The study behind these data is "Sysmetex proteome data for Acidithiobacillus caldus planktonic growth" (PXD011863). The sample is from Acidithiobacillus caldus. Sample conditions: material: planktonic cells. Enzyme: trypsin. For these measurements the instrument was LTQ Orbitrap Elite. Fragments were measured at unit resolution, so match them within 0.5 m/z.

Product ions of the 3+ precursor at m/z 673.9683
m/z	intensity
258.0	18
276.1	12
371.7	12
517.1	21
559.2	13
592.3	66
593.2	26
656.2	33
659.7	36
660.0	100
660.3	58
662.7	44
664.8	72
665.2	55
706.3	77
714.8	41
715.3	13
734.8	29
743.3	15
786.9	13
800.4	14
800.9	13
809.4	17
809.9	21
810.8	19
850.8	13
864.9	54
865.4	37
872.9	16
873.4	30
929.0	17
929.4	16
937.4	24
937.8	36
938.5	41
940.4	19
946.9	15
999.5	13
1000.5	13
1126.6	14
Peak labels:
y2 +EK 276.1
y5 +GMQ 592.3
y8 +SAD 865.4
b12²⁺ 714.8
b13²⁺ +G 743.3
b15²⁺ +MQ 872.9
b16²⁺ +E 937.8
b4²⁺ or y2-H2O 258.0
y5 13C 593.2
Interpretation: [Carbamyl]-ARENRDNQQSADGMQEK - 25%